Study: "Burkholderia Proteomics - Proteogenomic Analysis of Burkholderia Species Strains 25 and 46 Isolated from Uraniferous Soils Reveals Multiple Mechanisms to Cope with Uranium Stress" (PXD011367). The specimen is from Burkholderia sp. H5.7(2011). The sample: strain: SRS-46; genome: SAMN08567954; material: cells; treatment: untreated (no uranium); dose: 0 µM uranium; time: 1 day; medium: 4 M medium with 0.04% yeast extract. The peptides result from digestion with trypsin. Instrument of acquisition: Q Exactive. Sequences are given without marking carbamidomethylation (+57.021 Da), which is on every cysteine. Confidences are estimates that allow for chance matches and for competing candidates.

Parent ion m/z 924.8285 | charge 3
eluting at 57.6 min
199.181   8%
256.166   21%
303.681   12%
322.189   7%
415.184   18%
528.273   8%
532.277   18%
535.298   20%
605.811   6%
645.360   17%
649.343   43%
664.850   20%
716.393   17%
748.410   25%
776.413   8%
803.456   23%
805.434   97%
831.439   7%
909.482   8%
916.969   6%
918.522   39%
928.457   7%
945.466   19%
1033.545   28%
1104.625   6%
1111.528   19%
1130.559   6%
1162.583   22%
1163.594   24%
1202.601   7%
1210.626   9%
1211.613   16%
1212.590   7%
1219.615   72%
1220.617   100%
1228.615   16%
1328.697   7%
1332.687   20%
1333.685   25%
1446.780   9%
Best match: ALAYELANDPAVVLLGEDIGVNGGVFR
P(correct): 0.90
PTMs: none
Calculated mass: 2771.4494 Da
Backbone bonds with an ion: 12 of 26
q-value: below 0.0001
Neutral mass: 2771.464 Da
Order taken from the database: A1-A3, Y4-V12, V13-L14, G23-V25, F26-R27
Annotation: 256.166 b3, 322.189 y2, 415.184 int. LGED, 535.298 y5, 649.343 y6, 748.410 y7, 805.434 y8, 918.522 y9, 1033.545 y10, 1111.528 b11-18, 1162.583 y11, 1163.594 y11 M+1, 1202.601 y12-17, 1210.626 b12-18, 1211.613 b12-17, 1219.615 y12, 1220.617 y12 M+1, 1228.615 b12, 1332.687 y13, 1333.685 y13 M+1